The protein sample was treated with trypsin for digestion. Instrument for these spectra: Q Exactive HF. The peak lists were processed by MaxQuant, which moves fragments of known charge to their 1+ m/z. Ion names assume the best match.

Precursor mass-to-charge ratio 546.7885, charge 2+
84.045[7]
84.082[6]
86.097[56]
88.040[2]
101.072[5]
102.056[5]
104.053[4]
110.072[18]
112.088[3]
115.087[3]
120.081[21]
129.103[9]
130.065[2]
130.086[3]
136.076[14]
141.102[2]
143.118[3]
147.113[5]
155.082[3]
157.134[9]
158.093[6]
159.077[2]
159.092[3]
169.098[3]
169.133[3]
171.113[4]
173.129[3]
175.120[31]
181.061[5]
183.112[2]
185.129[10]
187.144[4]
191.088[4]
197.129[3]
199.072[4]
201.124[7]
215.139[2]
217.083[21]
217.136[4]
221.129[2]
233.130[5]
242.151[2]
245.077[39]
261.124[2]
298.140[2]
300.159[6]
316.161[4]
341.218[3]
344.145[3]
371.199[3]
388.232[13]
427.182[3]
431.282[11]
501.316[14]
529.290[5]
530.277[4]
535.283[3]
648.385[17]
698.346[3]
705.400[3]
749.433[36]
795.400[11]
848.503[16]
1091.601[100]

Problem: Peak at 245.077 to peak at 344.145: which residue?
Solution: Observed difference: 99.068. Matching residue: valine (V). Residue mass: 99.068.

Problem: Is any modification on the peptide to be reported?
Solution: No modifications to list.

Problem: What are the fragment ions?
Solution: y1 (175.12), y4 (388.23), y5 (501.32), y6 (648.39), y7 (749.43), y8 (848.50), b2 (245.08), b3 (344.15), y1-17 (158.09), b4-18 (427.18), a1 (88.04), a2 (217.08), internal-LG-28 (143.12), internal-LG (171.11), internal-VT-28 (173.13), internal-VT-18 (183.11), internal-VT (201.12), immonium E-18 (84.05), immonium L/I (86.10), immonium E (102.06), immonium R-17 (112.09), immonium F (120.08)

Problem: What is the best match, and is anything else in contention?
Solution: DEVTFLGGVR
Est. probability: 99%

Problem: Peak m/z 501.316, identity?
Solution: m/z: 501.316 | Ion: y5 | Description: the last 5 residues (LGGVR), charge 1+

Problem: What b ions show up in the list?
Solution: b2 and b3.

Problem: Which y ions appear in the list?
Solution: y1, y4, y5, y6, y7 and y8.